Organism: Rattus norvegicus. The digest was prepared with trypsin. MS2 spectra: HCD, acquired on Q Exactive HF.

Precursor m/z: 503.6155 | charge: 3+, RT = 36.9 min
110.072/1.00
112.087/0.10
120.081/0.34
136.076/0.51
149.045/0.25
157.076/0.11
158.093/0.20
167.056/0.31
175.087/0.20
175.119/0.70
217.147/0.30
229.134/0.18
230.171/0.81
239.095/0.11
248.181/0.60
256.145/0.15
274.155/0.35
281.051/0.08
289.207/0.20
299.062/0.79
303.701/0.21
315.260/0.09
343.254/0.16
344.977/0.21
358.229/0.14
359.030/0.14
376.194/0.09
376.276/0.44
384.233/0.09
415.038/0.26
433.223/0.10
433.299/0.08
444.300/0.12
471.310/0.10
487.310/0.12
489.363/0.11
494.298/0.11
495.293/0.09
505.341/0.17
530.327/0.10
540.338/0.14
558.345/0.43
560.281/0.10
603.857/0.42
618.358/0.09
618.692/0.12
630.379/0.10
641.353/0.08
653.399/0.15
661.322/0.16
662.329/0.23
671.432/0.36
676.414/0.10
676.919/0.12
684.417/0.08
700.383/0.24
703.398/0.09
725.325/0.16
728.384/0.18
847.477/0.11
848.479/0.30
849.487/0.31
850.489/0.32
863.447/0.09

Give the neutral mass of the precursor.
Neutral mass: 1507.825 Da; formula: (m/z − 1.00728) × 3.

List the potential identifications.
[TMT6plex]-QLSLLTTM[Oxidation]SNR
Assignment confidence: firm

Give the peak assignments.
175.119 y1+ +R; 376.194 y3+ +SN; 725.325 y6+ +TTM[Oxidation]; 358.229 b1+ +[TMT6plex]-Q; 471.310 b2+ +L; 558.345 b3+ +S; 671.432 b4+ +L; 158.093 y1-NH3+; 560.281 y5-CH4SO+; 661.322 y6-CH4SO+; 540.338 b3-H2O+; 112.087 immonium R-NH3; 230.171 whole tag

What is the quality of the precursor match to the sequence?
Theoretical m/z = 503.6150, thus error = +1.0 ppm.

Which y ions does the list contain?
y1, y3 and y6.

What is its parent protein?
Vitamin D-binding protein (Gc, A0A8I5ZW66), residues 202 to 212.